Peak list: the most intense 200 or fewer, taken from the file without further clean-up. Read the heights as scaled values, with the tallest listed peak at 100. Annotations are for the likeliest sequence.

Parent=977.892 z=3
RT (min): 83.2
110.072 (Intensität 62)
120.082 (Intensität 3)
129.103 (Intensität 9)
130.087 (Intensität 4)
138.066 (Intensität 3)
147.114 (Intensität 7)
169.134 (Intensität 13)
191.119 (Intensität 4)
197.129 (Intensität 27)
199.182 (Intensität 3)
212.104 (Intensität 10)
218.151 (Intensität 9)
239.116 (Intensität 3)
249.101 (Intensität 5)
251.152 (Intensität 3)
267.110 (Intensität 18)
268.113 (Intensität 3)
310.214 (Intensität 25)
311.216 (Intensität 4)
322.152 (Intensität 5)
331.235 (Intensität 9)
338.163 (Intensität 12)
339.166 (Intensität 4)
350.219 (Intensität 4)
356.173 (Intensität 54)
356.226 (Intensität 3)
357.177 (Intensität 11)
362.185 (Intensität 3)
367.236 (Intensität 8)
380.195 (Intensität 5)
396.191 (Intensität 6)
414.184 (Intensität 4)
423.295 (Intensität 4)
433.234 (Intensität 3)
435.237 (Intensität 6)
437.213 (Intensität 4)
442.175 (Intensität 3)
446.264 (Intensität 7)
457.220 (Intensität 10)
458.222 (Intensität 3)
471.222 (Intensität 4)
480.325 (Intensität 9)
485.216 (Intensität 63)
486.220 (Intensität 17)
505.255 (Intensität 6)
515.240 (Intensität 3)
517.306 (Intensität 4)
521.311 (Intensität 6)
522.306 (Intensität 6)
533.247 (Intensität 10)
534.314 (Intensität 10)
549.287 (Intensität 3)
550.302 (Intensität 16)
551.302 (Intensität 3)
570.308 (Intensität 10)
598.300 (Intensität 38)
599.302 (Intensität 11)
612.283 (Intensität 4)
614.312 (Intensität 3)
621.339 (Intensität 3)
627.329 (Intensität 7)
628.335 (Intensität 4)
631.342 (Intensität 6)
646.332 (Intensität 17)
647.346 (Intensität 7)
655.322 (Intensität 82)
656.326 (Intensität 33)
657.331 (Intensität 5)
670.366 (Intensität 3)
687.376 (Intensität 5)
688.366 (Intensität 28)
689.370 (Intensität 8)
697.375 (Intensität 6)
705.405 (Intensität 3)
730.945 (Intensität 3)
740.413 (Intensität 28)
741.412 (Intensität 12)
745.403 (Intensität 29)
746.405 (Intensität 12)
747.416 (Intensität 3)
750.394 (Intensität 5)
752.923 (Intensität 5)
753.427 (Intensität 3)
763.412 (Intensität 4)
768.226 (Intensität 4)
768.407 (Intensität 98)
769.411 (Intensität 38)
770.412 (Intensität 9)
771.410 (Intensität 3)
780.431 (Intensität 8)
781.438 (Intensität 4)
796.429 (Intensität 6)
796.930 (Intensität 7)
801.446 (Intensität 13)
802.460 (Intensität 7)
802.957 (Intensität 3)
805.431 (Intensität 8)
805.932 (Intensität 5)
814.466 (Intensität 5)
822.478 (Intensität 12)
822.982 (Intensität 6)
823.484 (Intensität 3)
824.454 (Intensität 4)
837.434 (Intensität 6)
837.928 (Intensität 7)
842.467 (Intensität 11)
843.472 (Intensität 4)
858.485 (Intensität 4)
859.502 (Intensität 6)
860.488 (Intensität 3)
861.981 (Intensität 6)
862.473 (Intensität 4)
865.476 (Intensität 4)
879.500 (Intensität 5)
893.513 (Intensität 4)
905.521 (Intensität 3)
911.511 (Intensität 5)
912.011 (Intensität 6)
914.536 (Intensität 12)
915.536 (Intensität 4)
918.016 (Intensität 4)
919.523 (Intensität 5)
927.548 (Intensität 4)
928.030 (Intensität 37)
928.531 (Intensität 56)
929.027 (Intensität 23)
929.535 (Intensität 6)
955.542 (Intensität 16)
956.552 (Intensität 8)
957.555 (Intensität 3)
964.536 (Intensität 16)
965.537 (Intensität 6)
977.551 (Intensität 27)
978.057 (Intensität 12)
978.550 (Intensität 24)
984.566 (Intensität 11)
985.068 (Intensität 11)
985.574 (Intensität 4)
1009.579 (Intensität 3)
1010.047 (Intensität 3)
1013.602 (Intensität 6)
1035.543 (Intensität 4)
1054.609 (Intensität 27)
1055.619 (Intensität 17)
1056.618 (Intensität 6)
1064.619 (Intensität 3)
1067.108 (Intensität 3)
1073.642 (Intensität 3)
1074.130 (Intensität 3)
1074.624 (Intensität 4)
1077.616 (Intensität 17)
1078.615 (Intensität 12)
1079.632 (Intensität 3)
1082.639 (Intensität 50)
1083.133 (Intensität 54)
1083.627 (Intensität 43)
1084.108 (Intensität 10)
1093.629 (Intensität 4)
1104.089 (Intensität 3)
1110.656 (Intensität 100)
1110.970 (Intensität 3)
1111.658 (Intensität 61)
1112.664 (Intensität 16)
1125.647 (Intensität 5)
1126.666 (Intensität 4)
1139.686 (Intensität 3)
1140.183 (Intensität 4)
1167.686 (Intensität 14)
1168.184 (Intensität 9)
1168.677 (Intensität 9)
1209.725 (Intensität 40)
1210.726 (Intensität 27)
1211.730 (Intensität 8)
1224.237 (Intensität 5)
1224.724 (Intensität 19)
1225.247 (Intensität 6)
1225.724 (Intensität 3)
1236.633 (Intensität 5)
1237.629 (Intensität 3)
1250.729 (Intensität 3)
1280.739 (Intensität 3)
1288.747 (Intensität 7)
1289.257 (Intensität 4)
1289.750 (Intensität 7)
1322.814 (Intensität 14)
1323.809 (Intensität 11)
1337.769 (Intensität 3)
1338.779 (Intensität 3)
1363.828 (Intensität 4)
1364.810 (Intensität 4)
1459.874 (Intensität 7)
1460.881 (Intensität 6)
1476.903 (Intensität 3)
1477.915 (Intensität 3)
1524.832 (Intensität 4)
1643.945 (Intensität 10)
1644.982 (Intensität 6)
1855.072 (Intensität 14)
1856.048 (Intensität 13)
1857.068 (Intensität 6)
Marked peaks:
147.114	y1
218.151	y2
331.235	y3
446.264	y4
517.306	y5
631.342	y6
688.366	y7
801.446	y8
914.536	y9
1013.602	y10
1110.656	y11
1209.725	y12
1322.814	y13
1459.874	y14
1643.945	y16
822.478	y16++
879.500	y17++
1855.072	y18
928.030	y18++
984.566	y19++
1082.639	y21++
1167.686	y23++
1224.237	y24++
1288.747	y25++
859.502	y25+++
356.173	b3
485.216	b4
598.300	b5
655.322	b6
768.407	b7
433.234	b8++
964.536	b9
1077.616	b10
805.431	b15++
861.981	b16++
911.511	b17++
1009.579	b19++
129.103	y1-H2O
130.087	y1-NH3
614.312	y6-NH3
670.366	y7-H2O
1093.629	y11-NH3
919.523	y18-NH3++
1073.642	y21-H2O++
1074.130	y21-NH3++
338.163	b3-H2O
750.394	b7-H2O
796.429	b15-H2O++
796.930	b15-NH3++
191.119	a2
457.220	a4
570.308	a5
627.329	a6
740.413	a7
169.134	PV-CO internal
197.129	PV internal
212.104	PN internal
239.116	HE-CO internal
249.101	HE-H2O internal
251.152	HI internal
267.110	HE internal
310.214	IPV internal
322.152	PSH internal
350.219	HIV internal
362.185	HEL-H2O internal
367.236	GIPV internal
380.195	HEL internal
396.191	PNPS internal
423.295	IPVI internal
435.237	PSHI internal
437.213	HELG internal
521.311	PVIPN internal
533.247	PNPSH internal
646.332	PNPSHI internal
110.072	immonium H
120.082	immonium F
268.113	HE internal isotope
311.216	IPV internal isotope
339.166	b3-H2O isotope
357.177	b3 isotope
458.222	a4 isotope
486.220	b4 isotope
599.302	b5 isotope
628.335	a6 isotope
656.326	b6 isotope
657.331	b6 2nd isotope
689.370	y7 isotope
741.412	a7 isotope
769.411	b7 isotope
770.412	b7 2nd isotope
771.410	b7 3rd isotope
805.932	b15++ isotope
822.982	y16++ isotope
823.484	y16++ 2nd isotope
912.011	b17++ isotope
915.536	y9 isotope
928.531	y18++ isotope
929.027	y18++ 2nd isotope
929.535	y18++ 3rd isotope
965.537	b9 isotope
985.068	y19++ isotope
985.574	y19++ 2nd isotope
1074.624	y21-NH3++ isotope
1078.615	b10 isotope
1083.133	y21++ isotope
1083.627	y21++ 2nd isotope
1111.658	y11 isotope
1112.664	y11 2nd isotope
1168.184	y23++ isotope
1168.677	y23++ 2nd isotope
1210.726	y12 isotope
1211.730	y12 2nd isotope
1289.257	y25++ isotope
1289.750	y25++ 2nd isotope
1323.809	y13 isotope
1460.881	y14 isotope
Candidate sequences:
1. AFHELGIPVIPNPSHIVPVLIGNADLAK: very high
PTMs: none
Chemical formula: C137H219N35O36
Explained intensity: 77%
Bond coverage: 24 of 27
Source protein: 5-aminolevulinate synthase, mitochondrial (HEM1, P09950)
Position in protein: 404-431
Protein's organism: Saccharomyces cerevisiae
Measured neutral mass: 2930.654 Da
Residues the ladder does not order: A1-H3, P13-S14

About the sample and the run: Organism of origin: Saccharomyces cerevisiae. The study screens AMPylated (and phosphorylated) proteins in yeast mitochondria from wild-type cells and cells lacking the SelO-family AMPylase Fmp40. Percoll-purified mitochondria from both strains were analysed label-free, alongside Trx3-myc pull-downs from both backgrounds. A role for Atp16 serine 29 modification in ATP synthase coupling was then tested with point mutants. Experimental condition: material: mitochondria; genotype: fmp40 deletion; method: Orbitrap Exploris 480, DDA positive mode. Proteins were cut into peptides with trypsin. The fragmentation method was HCD.